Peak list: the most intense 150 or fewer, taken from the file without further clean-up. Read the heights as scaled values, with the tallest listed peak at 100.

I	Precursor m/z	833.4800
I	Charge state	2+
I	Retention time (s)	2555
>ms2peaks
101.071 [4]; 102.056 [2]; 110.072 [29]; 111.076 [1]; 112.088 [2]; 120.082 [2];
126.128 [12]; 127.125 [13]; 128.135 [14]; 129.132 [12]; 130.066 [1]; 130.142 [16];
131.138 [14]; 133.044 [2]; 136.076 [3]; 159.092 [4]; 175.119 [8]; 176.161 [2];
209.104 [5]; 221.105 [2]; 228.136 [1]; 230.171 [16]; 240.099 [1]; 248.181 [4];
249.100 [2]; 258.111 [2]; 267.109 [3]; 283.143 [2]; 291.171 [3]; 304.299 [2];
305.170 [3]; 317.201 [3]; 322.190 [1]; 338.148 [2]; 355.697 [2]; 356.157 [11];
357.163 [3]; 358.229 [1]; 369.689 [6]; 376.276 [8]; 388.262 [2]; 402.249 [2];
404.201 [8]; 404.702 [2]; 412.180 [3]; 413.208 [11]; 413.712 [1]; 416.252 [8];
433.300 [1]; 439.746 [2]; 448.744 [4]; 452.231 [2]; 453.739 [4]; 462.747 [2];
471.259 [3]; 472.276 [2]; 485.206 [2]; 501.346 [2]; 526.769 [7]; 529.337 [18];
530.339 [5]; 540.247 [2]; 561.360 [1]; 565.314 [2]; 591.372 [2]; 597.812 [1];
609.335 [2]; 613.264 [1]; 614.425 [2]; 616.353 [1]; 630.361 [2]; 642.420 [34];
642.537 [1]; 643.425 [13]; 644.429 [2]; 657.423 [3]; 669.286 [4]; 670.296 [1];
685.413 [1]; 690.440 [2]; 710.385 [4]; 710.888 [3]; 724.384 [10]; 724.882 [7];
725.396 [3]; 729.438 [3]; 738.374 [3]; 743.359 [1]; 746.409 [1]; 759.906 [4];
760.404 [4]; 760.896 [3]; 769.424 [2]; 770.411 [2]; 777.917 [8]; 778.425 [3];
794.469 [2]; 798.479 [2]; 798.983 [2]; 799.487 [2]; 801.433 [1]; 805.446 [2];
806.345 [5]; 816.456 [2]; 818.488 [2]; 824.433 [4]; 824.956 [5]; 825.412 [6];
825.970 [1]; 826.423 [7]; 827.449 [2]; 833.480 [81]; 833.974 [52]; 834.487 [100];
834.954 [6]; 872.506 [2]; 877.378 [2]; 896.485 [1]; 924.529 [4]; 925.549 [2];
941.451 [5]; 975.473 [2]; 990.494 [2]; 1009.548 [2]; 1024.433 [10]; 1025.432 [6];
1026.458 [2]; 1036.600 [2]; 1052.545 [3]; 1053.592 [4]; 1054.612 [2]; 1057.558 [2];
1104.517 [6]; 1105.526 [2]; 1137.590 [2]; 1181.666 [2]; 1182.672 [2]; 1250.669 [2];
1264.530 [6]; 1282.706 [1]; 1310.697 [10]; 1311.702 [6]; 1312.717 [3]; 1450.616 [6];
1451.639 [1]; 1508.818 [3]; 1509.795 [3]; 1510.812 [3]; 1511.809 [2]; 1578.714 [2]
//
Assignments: 175.119 -> y(1), 402.249 -> y(3), 630.361 -> y(5), 1009.548 -> y(8), 1137.590 -> y(9), 1250.669 -> y(10), 317.201 -> b(1), 657.423 -> b(4), 794.469 -> b(5), 1036.600 -> b(7), 746.409 -> b(11)++, 824.956 -> parent-NH3++, 833.480 -> parent++, 101.071 -> immonium Q, 102.056 -> immonium E, 110.072 -> immonium H, 112.088 -> immonium R-NH3, 230.171 -> whole tag, 126.128 -> reporter, 127.125 -> reporter, 128.135 -> reporter, 129.132 -> reporter, 130.142 -> reporter, 131.138 -> reporter, 111.076 -> immonium H iso1, 833.974 -> parent++ iso1
Rank 1: [TMT6plex]-SVIQHLEVELNR
Confidence: good
Alternatives: none close
Elemental formula: C70[13C]4H125N20[15N]O22; Error: +2.5 ppm; Explained intensity: 36%; Backbone bonds with an ion: 8 of 11; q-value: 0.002; Species: Rattus norvegicus; Residues the ladder does not order: L6-E7, V8-E9, L10-N11

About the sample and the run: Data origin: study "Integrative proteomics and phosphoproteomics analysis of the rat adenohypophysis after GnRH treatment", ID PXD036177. Derived from Rattus norvegicus. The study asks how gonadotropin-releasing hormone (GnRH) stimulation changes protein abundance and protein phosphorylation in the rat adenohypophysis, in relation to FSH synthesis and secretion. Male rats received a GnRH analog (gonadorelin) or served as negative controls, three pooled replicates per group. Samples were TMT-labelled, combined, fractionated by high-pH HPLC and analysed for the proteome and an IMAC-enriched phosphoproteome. Recorded for this sample: material: adenohypophysis; multiplexed conditions: negative control and GnRH (gonadorelin) treated. The peptides result from digestion with trypsin. MS/MS on Q Exactive HF, fragmentation by HCD.